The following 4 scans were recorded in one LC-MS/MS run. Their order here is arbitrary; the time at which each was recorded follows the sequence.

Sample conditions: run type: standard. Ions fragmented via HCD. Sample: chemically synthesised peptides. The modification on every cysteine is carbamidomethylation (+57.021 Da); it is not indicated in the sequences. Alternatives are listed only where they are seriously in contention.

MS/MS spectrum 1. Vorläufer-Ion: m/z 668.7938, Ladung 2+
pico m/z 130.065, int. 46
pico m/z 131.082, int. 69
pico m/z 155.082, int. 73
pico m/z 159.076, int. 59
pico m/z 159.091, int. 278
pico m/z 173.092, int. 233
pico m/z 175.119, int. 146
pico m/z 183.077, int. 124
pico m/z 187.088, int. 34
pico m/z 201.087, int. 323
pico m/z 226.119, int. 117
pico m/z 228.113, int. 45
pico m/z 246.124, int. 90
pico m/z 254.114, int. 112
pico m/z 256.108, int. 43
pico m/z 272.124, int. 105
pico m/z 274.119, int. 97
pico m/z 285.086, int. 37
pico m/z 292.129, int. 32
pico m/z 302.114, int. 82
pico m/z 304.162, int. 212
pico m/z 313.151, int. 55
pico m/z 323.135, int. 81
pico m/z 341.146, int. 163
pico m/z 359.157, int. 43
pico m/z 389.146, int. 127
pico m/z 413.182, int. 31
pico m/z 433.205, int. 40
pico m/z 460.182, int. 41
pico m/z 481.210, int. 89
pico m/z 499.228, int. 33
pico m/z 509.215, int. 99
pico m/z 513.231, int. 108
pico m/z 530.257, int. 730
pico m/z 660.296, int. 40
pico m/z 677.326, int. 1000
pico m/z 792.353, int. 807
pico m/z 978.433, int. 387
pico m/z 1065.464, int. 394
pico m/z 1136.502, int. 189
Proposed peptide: EAASWDFPEER - very strong
Labelled peaks: 677.33 y5, 792.35 y6, 530.26 y4, 1065.46 y8, 978.43 y7, 201.09 b2, 159.09 immonium W, 173.09 a2, 304.16 y2, 1136.50 y9, 341.15 b4-18, 175.12 y1, 389.15 internal-SWD, 183.08 b2-18, 254.11 b3-18, 513.23 y4-17, 272.12 b3, 274.12 internal-SW, 246.12 internal-SW-28, 481.21 y7-17^2, 302.11 internal-WD, 131.08 internal-AS-28, 159.08 internal-AS, 256.11 internal-SW-18, 359.16 b4, 460.18 internal-ASWD, 660.30 y5-17, 433.21 y3
Recorded at 35.0 min

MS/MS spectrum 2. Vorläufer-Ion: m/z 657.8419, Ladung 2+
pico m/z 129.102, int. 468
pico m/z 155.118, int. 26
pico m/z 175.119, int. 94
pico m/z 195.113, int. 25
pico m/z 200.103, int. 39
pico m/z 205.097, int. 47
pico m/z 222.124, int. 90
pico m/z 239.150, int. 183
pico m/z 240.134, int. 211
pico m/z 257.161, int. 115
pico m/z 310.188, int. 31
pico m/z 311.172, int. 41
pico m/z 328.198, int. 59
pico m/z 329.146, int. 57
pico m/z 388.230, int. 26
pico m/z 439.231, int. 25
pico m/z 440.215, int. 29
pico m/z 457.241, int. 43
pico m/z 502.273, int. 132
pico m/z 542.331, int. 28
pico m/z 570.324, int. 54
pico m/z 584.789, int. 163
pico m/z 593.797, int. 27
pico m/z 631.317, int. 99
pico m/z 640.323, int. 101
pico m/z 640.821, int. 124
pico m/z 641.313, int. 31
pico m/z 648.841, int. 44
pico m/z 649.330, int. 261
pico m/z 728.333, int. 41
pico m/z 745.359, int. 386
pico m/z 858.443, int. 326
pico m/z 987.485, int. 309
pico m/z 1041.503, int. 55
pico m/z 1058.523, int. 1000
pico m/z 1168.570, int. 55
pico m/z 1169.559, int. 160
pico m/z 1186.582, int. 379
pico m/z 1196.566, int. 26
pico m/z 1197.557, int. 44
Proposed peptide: KQAEINENNVR - very strong
Labelled peaks: 1058.52 y9, 745.36 y6, 1186.58 y10, 858.44 y7, 987.49 y8, 649.33 p-17^2, 240.13 b2-17, 239.15 b2-18, 584.79 y10-18^2, 1169.56 y10-17, 502.27 y4, 257.16 b2, 631.32 y5, 175.12 y1, 328.20 b3, 329.15 internal-QAE, 1168.57 y10-18, 1041.50 b9, 570.32 b5, 648.84 p-18^2, 457.24 b4, 728.33 y6-17, 311.17 b3-17, 200.10 internal-QA, 310.19 b3-18, 440.22 b4-17, 542.33 a5, 593.80 y10^2, 388.23 y3, 439.23 b4-18
Recorded at 14.1 min

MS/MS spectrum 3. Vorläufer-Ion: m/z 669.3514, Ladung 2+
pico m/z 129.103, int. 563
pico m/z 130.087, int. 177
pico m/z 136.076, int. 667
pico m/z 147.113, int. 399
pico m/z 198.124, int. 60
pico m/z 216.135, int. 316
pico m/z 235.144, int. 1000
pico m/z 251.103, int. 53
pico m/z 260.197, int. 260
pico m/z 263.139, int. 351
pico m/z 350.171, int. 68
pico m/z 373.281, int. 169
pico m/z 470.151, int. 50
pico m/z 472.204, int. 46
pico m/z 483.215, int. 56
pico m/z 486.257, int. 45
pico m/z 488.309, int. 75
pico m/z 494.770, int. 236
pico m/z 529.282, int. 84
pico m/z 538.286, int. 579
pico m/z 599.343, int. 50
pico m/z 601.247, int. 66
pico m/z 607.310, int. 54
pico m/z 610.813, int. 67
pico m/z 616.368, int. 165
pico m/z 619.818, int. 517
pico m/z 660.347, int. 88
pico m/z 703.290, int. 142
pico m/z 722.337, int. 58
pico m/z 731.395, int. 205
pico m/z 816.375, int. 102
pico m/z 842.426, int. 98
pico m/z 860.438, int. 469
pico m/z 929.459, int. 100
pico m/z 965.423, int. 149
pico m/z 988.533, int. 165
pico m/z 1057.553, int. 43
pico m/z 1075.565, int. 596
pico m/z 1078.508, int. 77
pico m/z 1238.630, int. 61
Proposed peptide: VYSKEDQDLLK - very strong
Labelled peaks: 235.14 a2, 136.08 immonium Y, 1075.57 y9, 538.29 y9^2, 129.10 y1-18, 619.82 y10^2, 860.44 y7, 147.11 y1, 263.14 b2, 216.14 internal-SK, 260.20 y2, 494.77 y8^2, 731.40 y6, 130.09 y1-17, 373.28 y3, 988.53 y8, 616.37 y5, 965.42 b8, 842.43 y7-18, 660.35 p-18^2, 529.28 y9-18^2, 1078.51 b9, 488.31 y4, 350.17 b3, 610.81 y10-18^2, 1238.63 y10, 198.12 internal-SK-18, 722.34 b6, 483.22 b8^2, 607.31 b5, 251.10 internal-YS, 599.34 y5-17, 472.20 internal-DQDL, 486.26 y8-17^2, 1057.55 y9-18
Recorded at 23.6 min

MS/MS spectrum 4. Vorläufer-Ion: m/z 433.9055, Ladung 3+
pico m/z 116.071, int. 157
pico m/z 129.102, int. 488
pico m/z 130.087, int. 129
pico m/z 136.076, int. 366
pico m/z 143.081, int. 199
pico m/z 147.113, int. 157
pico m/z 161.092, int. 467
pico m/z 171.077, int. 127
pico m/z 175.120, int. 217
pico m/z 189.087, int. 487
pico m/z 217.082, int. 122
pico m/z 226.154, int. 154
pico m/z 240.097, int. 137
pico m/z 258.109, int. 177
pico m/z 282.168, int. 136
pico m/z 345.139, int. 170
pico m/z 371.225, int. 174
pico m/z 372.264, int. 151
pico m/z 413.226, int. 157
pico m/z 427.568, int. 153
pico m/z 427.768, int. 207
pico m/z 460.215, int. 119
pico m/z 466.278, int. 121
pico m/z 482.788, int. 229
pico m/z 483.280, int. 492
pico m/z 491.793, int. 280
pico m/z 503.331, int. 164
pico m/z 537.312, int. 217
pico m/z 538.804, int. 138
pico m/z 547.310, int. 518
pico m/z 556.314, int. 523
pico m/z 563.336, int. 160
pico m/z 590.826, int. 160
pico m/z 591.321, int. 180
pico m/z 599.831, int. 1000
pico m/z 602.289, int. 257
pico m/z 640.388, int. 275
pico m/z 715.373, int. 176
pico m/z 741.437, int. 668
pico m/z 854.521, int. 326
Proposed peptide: TSEQITHRLSK - very strong
Labelled peaks: 599.83 y10^2, 741.44 y6, 556.31 y9^2, 547.31 y9-18^2, 483.28 y8-17^2, 129.10 y1-18, 189.09 b2, 161.09 a2, 854.52 y7, 491.79 y8^2, 640.39 y5, 482.79 y8-18^2, 427.77 y7^2, 591.32 y10-17^2, 258.11 internal-EQ, 371.23 y6^2, 345.14 internal-SEQ, 503.33 y4, 590.83 y10-18^2, 147.11 y1, 240.10 internal-EQ-18, 130.09 y1-17, 171.08 b2-18, 217.08 internal-SE
Recorded at 14.6 min